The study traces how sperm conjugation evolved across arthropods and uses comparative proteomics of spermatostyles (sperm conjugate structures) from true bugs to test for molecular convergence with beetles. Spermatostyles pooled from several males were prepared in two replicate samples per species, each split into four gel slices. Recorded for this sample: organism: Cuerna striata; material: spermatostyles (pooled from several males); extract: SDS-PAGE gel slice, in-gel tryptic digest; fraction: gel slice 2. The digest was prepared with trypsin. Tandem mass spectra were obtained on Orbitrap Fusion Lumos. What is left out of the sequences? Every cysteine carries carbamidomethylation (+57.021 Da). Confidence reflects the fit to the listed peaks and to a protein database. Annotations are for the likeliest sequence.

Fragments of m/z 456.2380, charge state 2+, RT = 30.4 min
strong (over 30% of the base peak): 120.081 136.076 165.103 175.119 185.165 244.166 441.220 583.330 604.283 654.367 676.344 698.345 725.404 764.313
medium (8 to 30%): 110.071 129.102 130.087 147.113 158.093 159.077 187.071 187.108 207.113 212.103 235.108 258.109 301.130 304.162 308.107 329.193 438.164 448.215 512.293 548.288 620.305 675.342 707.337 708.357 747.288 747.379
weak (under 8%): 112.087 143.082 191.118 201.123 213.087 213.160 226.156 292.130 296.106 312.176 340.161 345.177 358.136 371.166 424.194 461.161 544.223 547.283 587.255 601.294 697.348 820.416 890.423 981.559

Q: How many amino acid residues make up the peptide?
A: A total of 9 residues.

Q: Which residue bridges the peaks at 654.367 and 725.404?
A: The gap equals 71.037 and corresponds to alanine (A), which has a residue mass of 71.037.

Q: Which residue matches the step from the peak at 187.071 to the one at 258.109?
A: Subtraction gives 71.038, which matches the residue mass of alanine (A) (71.037).

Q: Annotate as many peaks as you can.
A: 175.119 y1; 654.367 y6; 583.330 y5; 725.404 y7; 187.071 b2; 512.293 y4; 159.077 a2; 110.071 imm(H); 258.109 b3; 158.093 y1-NH3; 312.176 y2; 112.087 imm(R-NH3)

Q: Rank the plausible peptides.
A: N[Deamidated]AAAASLHR, high, 95%

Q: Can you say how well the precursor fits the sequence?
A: Error -0.7 ppm vs. calculated m/z 456.2383.

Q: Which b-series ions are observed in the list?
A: b2 and b3.

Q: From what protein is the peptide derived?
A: Uncharacterized protein (g.26822, A0A1B6FZ66, Cuerna arida), residues 25 to 33.

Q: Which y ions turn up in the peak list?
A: y1, y2, y4, y5, y6 and y7.